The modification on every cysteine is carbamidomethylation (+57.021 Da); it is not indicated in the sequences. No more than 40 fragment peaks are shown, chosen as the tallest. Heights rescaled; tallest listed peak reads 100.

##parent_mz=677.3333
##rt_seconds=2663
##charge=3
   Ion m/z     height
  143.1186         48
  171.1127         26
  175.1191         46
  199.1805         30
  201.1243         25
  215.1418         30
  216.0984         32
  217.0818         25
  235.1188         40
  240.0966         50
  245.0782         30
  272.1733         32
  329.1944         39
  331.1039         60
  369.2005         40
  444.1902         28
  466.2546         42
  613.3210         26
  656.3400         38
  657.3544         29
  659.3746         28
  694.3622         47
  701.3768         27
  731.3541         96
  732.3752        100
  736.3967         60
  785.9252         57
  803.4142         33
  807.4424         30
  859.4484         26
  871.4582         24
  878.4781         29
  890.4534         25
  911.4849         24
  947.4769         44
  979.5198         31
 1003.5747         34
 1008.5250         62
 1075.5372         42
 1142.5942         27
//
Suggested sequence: DEYSYVVVGAGSAGCVLAGR
Estimated confidence: fairly confident, 90%
Theoretical neutral mass: 2028.9575 Da; Precursor error: +10.1 ppm; Matched intensity: 24%; Bond coverage: 7 of 19; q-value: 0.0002; Measured neutral mass: 2028.978 Da; Residues whose order the peaks leave open: D1-E2, Y3-V8, G9-A10, G14-G19
Annotation: 175.1191 -> y1; 216.0984 -> int AGS; 217.0818 -> a2; 245.0782 -> b2; 732.3752 -> y7; 803.4142 -> y8; 890.4534 -> y9; 947.4769 -> y10; 1075.5372 -> y12

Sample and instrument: Species: Homo sapiens. Recorded for this sample: material: kidney biopsy, formalin-fixed paraffin-embedded; clinical group: focal segmental glomerulosclerosis (children). Proteins were proteolysed with trypsin. Fragmentation: HCD; instrument: Q Exactive HF.